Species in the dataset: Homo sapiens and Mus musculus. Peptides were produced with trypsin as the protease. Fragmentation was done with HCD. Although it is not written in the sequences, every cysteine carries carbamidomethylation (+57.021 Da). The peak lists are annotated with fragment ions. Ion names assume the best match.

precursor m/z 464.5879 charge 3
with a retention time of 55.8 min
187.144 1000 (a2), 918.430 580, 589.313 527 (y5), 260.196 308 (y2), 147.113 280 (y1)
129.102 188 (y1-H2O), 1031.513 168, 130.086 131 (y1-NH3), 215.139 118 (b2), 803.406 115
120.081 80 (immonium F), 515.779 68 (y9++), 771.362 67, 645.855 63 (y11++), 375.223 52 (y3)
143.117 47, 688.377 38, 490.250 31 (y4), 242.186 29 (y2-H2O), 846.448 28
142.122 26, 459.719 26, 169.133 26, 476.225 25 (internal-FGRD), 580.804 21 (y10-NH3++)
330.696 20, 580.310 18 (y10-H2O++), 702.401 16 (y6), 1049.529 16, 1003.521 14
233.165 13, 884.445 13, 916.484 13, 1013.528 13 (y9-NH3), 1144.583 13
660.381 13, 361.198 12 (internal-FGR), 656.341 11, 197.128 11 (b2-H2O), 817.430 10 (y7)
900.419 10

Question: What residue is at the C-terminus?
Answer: It is lysine (K).

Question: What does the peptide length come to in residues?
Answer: 12 residues.

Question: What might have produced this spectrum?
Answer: TLFGRDLVDDLK (very high)